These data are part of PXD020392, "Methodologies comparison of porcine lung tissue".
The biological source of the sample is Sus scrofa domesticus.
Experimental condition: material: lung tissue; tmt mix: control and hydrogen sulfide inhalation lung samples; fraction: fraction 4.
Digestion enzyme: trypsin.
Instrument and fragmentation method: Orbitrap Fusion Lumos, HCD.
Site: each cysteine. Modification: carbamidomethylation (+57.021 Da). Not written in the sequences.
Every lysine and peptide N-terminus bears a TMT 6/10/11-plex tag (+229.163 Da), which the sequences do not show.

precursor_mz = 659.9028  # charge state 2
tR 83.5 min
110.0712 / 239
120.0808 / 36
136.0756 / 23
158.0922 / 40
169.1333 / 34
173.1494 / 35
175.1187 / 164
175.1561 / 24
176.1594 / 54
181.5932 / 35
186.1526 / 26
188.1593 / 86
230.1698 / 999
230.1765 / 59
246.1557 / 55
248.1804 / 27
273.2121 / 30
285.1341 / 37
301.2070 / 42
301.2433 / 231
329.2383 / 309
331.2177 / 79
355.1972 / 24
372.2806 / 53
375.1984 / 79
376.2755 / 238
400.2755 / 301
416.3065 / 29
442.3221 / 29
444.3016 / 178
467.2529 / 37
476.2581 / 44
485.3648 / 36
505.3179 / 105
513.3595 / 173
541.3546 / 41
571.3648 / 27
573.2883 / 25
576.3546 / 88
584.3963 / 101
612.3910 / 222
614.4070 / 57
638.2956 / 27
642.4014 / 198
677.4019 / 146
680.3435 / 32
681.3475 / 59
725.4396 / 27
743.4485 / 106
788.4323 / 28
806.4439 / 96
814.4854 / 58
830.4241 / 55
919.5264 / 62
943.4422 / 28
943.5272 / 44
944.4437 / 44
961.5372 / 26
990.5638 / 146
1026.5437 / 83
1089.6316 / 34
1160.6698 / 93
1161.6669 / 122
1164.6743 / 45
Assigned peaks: 376.2755 [y_1] | 505.3179 [y_2] | 576.3546 [y_3] | 677.4019 [y_4] | 806.4439 [y_5] | 919.5264 [y_6] | 990.5638 [y_7] | 329.2383 [b_1] | 400.2755 [b_2] | 513.3595 [b_3] | 642.4014 [b_4] | 743.4485 [b_5] | 814.4854 [b_6] | 943.5272 [b_7] | 788.4323 [y_5-H2O] | 725.4396 [b_5-H2O] | 301.2433 [a_1] | 372.2806 [a_2] | 485.3648 [a_3] | 614.4070 [a_4] | 230.1698 [tag ion]
Sequence: VALETAEK (prob. 99%)
Calculated mass: 1317.7910 Da; Share of listed intensity explained: 57%; Cleavages seen: 7 of 7; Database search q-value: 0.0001; Measured neutral mass: 1317.791 Da; Order taken from the database: none